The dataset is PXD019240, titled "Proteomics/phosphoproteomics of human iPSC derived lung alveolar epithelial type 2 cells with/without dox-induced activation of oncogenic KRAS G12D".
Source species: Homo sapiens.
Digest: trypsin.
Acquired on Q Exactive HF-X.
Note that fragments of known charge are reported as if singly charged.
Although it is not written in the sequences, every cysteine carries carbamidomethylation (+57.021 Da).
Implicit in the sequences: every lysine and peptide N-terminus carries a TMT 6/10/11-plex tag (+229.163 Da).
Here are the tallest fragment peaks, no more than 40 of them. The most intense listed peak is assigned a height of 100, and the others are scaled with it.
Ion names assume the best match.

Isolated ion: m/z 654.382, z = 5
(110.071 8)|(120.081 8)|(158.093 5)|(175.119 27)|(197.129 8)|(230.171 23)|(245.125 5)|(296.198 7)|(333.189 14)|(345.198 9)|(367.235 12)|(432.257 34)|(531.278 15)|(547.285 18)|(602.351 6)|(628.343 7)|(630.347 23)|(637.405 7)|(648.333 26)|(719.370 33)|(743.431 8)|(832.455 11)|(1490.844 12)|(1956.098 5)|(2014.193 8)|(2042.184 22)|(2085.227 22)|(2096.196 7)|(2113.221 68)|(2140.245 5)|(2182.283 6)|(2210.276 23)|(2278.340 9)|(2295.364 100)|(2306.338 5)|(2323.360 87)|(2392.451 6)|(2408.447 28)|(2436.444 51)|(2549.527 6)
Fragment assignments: 175.119 is y(1) | 333.189 is y(3) | 432.257 is y(4) | 547.285 is y(5) | 648.333 is y(6) | 719.370 is y(7) | 832.455 is y(8) | 345.198 is b(1) | 531.278 is b(2) | 630.347 is b(3) | 743.431 is b(4) | 1490.844 is b(8) | 2042.184 is b(11) | 2113.221 is b(12) | 2210.276 is b(13) | 2323.360 is b(14) | 2436.444 is b(15) | 2549.527 is b(16) | 158.093 is y(1)-NH3 | 245.125 is y(2)-NH3 | 2096.196 is b(12)-NH3 | 2306.338 is b(14)-NH3 | 602.351 is a(3) | 2014.193 is a(11) | 2085.227 is a(12) | 2182.283 is a(13) | 2295.364 is a(14) | 2408.447 is a(15) | 110.071 is imm H | 120.081 is imm F | 230.171 is cleaved tag
Putative IDs:
  DWVLNEFKHGKAPILIATDVASR: 0.99
Modified residues: only the fixed ones
Chemical formula: C142[13C]12H246N35[15N]3O39
Theoretical neutral mass: 3266.8748 Da
Backbone bonds with an ion: 16 of 22
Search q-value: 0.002
From protein: Probable ATP-dependent RNA helicase DDX5 (DDX5, P17844)
Taxon: Homo sapiens
Residues the ladder does not order: N5-K8, H9-K11, A21-S22